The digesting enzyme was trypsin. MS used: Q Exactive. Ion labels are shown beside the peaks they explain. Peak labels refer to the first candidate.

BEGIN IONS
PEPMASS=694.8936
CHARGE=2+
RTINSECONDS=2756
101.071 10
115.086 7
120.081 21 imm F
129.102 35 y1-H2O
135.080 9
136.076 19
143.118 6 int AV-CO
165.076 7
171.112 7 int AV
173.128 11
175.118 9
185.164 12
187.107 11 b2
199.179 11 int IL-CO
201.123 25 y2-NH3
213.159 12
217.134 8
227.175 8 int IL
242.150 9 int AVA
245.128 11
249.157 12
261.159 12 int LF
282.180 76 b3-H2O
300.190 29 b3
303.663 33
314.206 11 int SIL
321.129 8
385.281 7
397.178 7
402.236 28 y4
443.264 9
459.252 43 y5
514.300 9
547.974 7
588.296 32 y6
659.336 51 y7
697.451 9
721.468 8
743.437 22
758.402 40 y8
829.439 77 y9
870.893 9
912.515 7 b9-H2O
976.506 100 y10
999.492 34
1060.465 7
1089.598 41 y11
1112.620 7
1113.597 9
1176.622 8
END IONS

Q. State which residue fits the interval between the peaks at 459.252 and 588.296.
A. The residue matching the gap of 129.044 is glutamate (E), residue mass 129.043.

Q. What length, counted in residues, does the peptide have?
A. Residues: 14.

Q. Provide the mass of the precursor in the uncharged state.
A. From (m/z − 1.00728) × 2 we get 1387.773 Da.

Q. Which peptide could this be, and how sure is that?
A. {"VSILFAVAEGPSAK": "almost certain"}

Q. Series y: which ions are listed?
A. y4, y5, y6, y7, y8, y9, y10 and y11.

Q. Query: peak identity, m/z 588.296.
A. Ion y6 is the peak at m/z 588.296: the last 6 residues (EGPSAK), charge 1+.